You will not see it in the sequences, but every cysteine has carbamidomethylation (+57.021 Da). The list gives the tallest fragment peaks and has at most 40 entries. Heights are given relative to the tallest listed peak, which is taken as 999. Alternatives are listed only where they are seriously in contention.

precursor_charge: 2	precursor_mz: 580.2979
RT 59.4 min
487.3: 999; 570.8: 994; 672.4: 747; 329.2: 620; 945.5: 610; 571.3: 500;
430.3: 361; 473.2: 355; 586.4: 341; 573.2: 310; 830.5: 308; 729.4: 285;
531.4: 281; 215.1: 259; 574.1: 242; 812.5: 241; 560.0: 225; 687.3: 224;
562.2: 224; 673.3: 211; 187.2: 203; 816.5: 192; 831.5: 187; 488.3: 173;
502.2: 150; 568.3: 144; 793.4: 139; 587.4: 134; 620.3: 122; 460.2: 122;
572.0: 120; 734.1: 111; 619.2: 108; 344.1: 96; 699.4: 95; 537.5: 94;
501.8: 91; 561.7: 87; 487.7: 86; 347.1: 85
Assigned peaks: [(329.2, "y3"), (430.3, "y4"), (487.3, "y5"), (586.4, "y6"), (699.4, "y7"), (812.5, "y8"), (347.1, "b3"), (460.2, "b4"), (573.2, "b5"), (672.4, "b6"), (729.4, "b7"), (830.5, "b8"), (215.1, "y2-NH3"), (568.3, "y6-H2O"), (570.8, "precursor-H2O²⁺"), (587.4, "y6 M+1"), (673.3, "b6 M+1"), (831.5, "b8 M+1")]
Sequence: GCELLVGTPGR isolated at M+1
Chance of being right: 90%
Alternatives: nothing close
Intensity explained: 59%
Bonds covered: 6 of 10
Precursor neutral mass: 1158.581 Da (M+1 peak)
Order not shown by the fragments: G1-E3, P9-R11

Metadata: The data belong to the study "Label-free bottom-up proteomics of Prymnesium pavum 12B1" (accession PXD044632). This one is from Prymnesium parvum. Sample details: strain: 12B1; material: lyophilized cell pellet; extract: tryptic peptides (urea/SDS lysate). Cleaved with trypsin. The instrument was Orbitrap Fusion, and the fragmentation method was CID. MS2 resolution: low (0.5 m/z tolerance).